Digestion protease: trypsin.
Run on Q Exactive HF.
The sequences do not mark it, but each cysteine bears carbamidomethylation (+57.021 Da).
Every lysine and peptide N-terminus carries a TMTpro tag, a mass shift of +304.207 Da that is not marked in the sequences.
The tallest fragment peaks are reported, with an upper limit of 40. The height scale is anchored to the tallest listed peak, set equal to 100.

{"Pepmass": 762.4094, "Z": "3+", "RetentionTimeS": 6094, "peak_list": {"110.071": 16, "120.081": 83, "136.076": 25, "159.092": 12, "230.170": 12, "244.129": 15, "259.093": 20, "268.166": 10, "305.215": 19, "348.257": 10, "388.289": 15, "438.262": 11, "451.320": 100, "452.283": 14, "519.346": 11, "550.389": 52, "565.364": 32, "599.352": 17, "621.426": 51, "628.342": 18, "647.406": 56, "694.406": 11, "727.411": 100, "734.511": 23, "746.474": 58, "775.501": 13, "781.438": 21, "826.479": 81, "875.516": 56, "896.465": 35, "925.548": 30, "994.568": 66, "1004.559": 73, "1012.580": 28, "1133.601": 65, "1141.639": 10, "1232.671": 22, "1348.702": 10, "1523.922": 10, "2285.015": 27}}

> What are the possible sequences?
FFQVVSFMVDSENK
Assignment confidence: 0.99
Also possible: none

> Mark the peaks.
120.08: Imm-F
305.22: tag ion
451.32: y1
452.28: b1
565.36: y2
599.35: b2
694.41: y3
727.41: b3
781.44: y4
826.48: b4
896.47: y5
925.55: b5
994.57: b6-H2O
1012.58: b6
1141.64: b7-H2O

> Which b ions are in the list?
b1, b2, b3, b4, b5 and b6.

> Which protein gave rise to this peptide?
Adhesion G protein-coupled receptor B2 (Adgrb2, D3ZN99), residues 655 to 668.